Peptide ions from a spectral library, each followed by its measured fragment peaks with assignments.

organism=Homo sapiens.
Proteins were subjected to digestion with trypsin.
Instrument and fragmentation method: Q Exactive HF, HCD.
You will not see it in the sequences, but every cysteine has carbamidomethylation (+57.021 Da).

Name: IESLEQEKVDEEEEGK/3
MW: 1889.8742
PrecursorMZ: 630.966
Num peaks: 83
136.076 294
147.076 76
147.112 175 y1
171.077 58
173.128 310 int SL-CO
175.119 136
187.326 47
197.130 103
201.124 301 int SL
204.134 331 y2
213.087 108
213.940 106
213.963 110
215.139 999 a2
216.099 53
217.083 113 int ES
226.119 78
229.117 81
239.115 117
240.098 170 int EQ-H2O
243.134 696 b2
244.165 106
245.078 86 int DE
258.109 192 int EQ
259.092 74 int EE
266.149 62
302.190 62
312.155 121 b3-H2O
315.167 125 y3-H2O
326.174 62
330.167 153 b3
333.177 146 y3
345.559 51
353.188 57
411.248 63
458.222 60 int SLEQ
459.205 56 int ESLE
462.223 135 y4
520.783 59
571.245 53
587.264 82 y10-H2O²⁺
591.259 132 y5
596.293 54
621.265 58
651.300 71 y11-H2O²⁺
651.790 192 y11-NH3²⁺
660.300 80 y11²⁺
708.417 96
715.818 205 y12-H2O²⁺
720.308 200 y6
724.823 169 y12²⁺
765.428 69
781.360 158 y13²⁺
796.416 85
801.377 57
805.416 113
813.363 58
814.423 81
816.373 106 y14-NH3²⁺
824.879 983 y14²⁺
830.384 71
835.328 436 y7
859.363 74
871.363 72
880.394 213 y15-H2O²⁺
880.894 268 y15-NH3²⁺
881.909 81
889.401 513 y15²⁺
909.369 79
929.451 76
934.399 403 y8
969.522 181
987.462 74
1017.510 69
1022.436 140
1048.462 72
1062.497 239 y9
1070.581 75
1173.517 69 y10-H2O
1185.602 98
1191.522 223 y10
1302.561 100 y11-NH3
1448.641 80 y12
Confidence in the match: firm

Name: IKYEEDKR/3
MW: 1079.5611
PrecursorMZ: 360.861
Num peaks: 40
77.731 45
82.725 52
83.061 51
84.045 170 imm(E-H2O)
84.081 571 imm(K-NH3)
86.097 824 imm(L/I)
94.042 48
99.155 46
102.055 156 imm(E)
110.021 51
114.091 70
129.103 999
130.087 54
136.076 301 imm(Y)
175.119 344 y1
207.071 181
210.027 53
215.394 74
225.081 203
232.076 61
233.058 51
248.004 57
265.118 104
273.148 74
301.058 150
301.142 137
303.215 493 y2
319.068 107
320.678 64
399.232 56
420.198 127 y6²⁺
475.735 108 y7-NH3²⁺
484.243 143 y7²⁺
547.278 106 y4
656.098 47
658.306 68 y5-H2O
665.276 82
676.324 246 y5
839.381 213 y6
945.373 56
Confidence in the match: firm

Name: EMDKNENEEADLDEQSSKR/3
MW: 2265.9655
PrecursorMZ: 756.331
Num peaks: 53
167.055 151
175.119 302 y1
195.112 119
215.373 175
215.393 134
225.043 167
226.120 105
233.097 159 a2
233.126 134
239.095 296
243.078 159 b2-H2O
281.050 137
296.074 126
299.062 558
310.415 119
355.071 139
358.691 133 y6-H2O²⁺
359.030 176
367.699 148 y6²⁺
390.239 141 y3
415.033 218
425.205 211 y7²⁺
471.200 211
477.279 272 y4
499.199 123
517.201 138
541.207 255
559.216 194
571.792 276
605.336 303 y5
620.320 354
658.230 146
678.240 127
679.747 155
680.271 123
681.247 138
688.258 321
688.746 451
697.258 999
698.750 183
707.264 452
729.317 472
730.293 165
734.376 338 y6
750.319 226 prec-H2O³⁺
750.985 259
849.407 613 y7
962.481 219 y8
973.382 149
1077.507 477 y9
1148.544 306 y10
1191.395 145
1239.608 152
Confidence in the match: firm

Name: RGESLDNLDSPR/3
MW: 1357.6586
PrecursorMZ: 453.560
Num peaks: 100
102.055 74 imm(E)
104.053 32
110.072 31
112.087 27 imm(R-NH3)
129.066 18
129.102 91
130.087 41
140.082 21
141.066 22
147.113 57
155.082 24
155.118 21
157.109 28 y1-H2O
158.093 24 y1-NH3
159.077 36 int GE-CO
173.093 26
173.129 22 int SL-CO
175.119 252 y1
180.105 19 y3²⁺
183.113 52 int SL-H2O
185.055 47
185.093 31 int SP
187.071 42 int GE
195.041 30
197.129 53
200.139 71 int NL-CO
201.087 22
201.124 37 int SL
202.083 24 int DN-CO
206.108 22
212.067 38
213.051 29
214.130 30 b2
215.112 59
215.138 19
219.086 35
228.134 19 int NL
229.118 60 int LD
230.077 112 int DN
239.089 277
249.146 26
255.145 187 y2-NH3
258.150 29
260.198 51
272.172 175 y2
280.128 46
286.140 29
294.160 22 y5²⁺
298.140 96
315.178 29 a3
319.102 65
323.182 19
325.153 26
326.137 32
329.194 50
334.156 38
341.191 46 y3-H2O
342.179 28 y3-NH3
343.172 165 b3
359.204 962 y3
369.178 22
402.209 111 a4
412.193 213 b4-H2O
419.117 22
420.715 21
430.203 689 b4
441.881 20
443.227 25 b8²⁺
456.220 105 y4-H2O
457.207 43 y4-NH3
474.231 999 y4
484.211 20
513.277 20
515.294 212 a5
525.276 34 b5-H2O
543.289 387 b5
560.313 37
567.793 23
569.303 27 y5-H2O
586.332 50
587.315 193 y5
597.300 46
640.303 23 b6-H2O
641.289 38 b6-NH3
654.272 19
658.315 718 b6
666.322 21
672.281 18
675.338 21
684.332 92 y6-NH3
701.357 132 y6
744.367 51 a7
746.401 42
754.345 82 b7-H2O
755.335 125 b7-NH3
763.335 18
772.358 703 b7
781.344 39
799.358 169 y7-NH3
816.384 62 y7
Confidence in the match: firm